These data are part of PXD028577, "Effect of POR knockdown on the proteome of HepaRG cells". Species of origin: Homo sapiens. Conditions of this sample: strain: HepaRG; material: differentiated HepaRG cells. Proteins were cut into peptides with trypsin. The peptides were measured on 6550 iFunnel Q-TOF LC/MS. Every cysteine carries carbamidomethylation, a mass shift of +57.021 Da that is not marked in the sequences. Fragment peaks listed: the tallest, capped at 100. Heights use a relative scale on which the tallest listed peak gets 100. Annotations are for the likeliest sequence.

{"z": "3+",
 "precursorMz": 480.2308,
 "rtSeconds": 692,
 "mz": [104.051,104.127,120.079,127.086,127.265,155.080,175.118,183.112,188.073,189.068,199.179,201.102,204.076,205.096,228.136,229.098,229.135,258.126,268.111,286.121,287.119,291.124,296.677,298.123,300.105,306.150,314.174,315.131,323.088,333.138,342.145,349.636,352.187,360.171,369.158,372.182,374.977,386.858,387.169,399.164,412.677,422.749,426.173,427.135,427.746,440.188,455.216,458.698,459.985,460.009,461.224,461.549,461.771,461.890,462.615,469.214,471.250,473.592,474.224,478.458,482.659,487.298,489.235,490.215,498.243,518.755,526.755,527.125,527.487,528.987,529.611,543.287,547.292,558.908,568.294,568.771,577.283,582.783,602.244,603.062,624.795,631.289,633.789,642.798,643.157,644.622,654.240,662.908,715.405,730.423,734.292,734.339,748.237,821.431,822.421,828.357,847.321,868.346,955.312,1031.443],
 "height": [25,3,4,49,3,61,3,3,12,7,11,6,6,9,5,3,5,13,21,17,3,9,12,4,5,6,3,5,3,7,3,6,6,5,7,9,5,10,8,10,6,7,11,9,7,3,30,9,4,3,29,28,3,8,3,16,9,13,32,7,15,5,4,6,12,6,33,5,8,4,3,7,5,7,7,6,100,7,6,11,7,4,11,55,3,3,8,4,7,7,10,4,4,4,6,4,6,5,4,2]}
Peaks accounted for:
296.677,y5++
821.431,y8
498.243,y10++
526.755,y11++
577.283,y12++
642.798,y13++
155.080,b2
286.121,b3
387.169,b4
847.321,b10
1031.443,b11
489.235,y10-H2O++
568.771,y12-NH3++
633.789,y13-H2O++
268.111,b3-H2O
369.158,b4-H2O
426.173,b5-H2O
127.086,a2
258.126,a3
474.224,prec-H2O+++
205.096,int GF
229.098,int PM
333.138,int TGSS
104.051,imm M
120.079,imm F
Matches:
#1 GPMTGSSGGDR[Dimethyl]GGFK | likely
#2 GPMTGSSGGDRGGFK[Dimethyl] | long shot
Positional isomers that this scan does not fully resolve.